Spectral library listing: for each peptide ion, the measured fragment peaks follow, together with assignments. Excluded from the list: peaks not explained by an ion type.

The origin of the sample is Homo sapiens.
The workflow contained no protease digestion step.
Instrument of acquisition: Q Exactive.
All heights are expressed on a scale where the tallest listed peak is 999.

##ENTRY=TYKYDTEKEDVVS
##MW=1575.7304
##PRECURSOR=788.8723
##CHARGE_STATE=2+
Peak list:
136.076 | 194 <immonium Y>
187.108 | 642 <y2-H2O>
205.118 | 126 <y2>
237.124 | 999 <a2>
265.119 | 142 <b2>
355.161 | 211 <internal KED-H2O>
373.172 | 160 <internal KED>
472.244 | 217 <internal KEDV>
538.265 | 110 <b4-H2O>
556.279 | 477 <b4>
671.304 | 124 <b5>
901.398 | 131 <b7>
1184.536 | 145 <y10>
1273.565 | 842 <b10>
1372.633 | 387 <b11>
ID confidence: very high, 99%

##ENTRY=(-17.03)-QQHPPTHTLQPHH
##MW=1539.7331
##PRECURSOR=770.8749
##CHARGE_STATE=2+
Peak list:
110.072 | 999 <immonium H>
156.077 | 750 <y1>
207.124 | 197 <internal HP-CO>
235.119 | 372 <internal HP>
275.126 | 148 <y2-H2O>
293.136 | 71 <y2>
349.162 | 275 <a3>
377.157 | 564 <b3>
390.189 | 294 <y3>
433.219 | 49 <internal HPPT>
474.210 | 68 <b4>
501.223 | 52 <y4-NH3>
631.334 | 46 <y5>
647.357 | 63 <internal PPTHTL>
654.302 | 48 <b6-H2O>
672.313 | 60 <b6>
678.359 | 98 <internal PTHTLQ>
714.373 | 45 <y6-H2O>
732.384 | 88 <y6>
809.368 | 109 <b7>
869.442 | 52 <y7>
892.413 | 117 <b8-H2O>
910.424 | 122 <b8>
970.482 | 70 <y8>
995.510 | 67 <a9>
1005.495 | 80 <b9-H2O>
1023.511 | 198 <b9>
1067.540 | 256 <y9>
1123.568 | 86 <a10>
1133.550 | 43 <b10-H2O>
1146.575 | 82 <y10-H2O>
1151.562 | 621 <b10>
1164.593 | 728 <y10>
1283.644 | 70 <y11-H2O>
1357.682 | 55 <a12>
1385.669 | 109 <b12>
ID confidence: very high, 99%